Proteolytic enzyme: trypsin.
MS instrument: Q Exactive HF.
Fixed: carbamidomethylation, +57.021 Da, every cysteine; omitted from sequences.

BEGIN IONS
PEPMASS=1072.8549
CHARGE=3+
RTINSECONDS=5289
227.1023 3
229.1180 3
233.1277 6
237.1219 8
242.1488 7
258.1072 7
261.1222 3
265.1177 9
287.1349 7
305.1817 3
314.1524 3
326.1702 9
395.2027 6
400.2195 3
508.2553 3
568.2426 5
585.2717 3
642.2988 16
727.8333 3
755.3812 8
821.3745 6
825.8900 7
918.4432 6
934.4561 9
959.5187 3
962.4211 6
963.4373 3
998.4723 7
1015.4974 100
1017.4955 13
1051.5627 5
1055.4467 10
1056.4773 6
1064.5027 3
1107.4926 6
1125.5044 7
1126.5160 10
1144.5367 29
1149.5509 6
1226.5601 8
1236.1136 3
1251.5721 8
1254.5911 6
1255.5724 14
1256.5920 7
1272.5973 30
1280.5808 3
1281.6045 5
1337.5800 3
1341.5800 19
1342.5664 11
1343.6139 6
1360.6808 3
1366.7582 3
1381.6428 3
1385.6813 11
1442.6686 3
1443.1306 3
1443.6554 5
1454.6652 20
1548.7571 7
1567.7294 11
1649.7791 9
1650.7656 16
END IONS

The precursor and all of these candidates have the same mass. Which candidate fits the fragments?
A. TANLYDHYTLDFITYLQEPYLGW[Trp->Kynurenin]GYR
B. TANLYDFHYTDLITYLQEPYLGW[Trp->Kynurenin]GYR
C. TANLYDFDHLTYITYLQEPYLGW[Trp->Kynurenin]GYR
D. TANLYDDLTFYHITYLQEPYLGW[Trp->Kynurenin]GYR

B

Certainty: good, 90%
Interpreted peaks:
395.2027  y3
585.2717  y4
642.2988  y5
755.3812  y6
918.4432  y7
1015.4974  y8
508.2553  y8 2+
1144.5367  y9
1272.5973  y10
1385.6813  y11
1548.7571  y12
1649.7791  y13
287.1349  b3
400.2195  b4
962.4211  b8
1125.5044  b9
1226.5601  b10
1341.5800  b11
1454.6652  b12
727.8333  b12 2+
1567.7294  b13
568.2426  y4-NH3
998.4723  y8-NH3
1126.5160  y9-H2O
1254.5911  y10-H2O
1255.5724  y10-NH3
1107.4926  b9-H2O
1650.7656  b14-H2O
825.8900  b14-H2O 2+
227.1023  internal EP
229.1180  internal DL
233.1277  internal PY-CO
237.1219  internal YT-CO
242.1488  internal LQ
258.1072  internal QE
261.1222  internal PY
265.1177  internal YT